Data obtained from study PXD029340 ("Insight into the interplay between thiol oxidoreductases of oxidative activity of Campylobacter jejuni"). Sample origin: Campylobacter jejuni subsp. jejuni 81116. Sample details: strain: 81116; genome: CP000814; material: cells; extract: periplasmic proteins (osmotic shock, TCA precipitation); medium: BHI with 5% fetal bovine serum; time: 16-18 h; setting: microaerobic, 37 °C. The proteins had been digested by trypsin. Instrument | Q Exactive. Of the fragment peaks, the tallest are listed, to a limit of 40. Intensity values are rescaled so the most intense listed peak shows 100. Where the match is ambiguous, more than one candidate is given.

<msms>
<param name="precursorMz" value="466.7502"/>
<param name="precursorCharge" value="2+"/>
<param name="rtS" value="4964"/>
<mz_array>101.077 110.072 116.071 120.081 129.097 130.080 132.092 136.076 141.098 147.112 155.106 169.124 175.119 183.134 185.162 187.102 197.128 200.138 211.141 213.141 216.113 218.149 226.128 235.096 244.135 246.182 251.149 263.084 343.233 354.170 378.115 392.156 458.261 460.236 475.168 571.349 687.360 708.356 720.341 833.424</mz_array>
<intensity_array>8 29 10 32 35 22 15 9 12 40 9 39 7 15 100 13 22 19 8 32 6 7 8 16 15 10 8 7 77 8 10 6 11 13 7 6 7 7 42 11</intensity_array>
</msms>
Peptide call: VIC[+45.9877]IDPVK
Conf.: 99%
Precursor error: -1.3 ppm
Share of listed intensity explained: 41%
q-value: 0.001
Neutral mass: 931.486 Da
Order taken from the database: none
Ions assigned: {"y1": 147.112, "a2": 185.162, "y2": 246.182, "y3": 343.233, "int. C[+45.9877]ID": 378.115, "y4": 458.261, "int. C[+45.9877]IDP": 475.168, "y5": 571.349, "y6": 720.341, "y7": 833.424}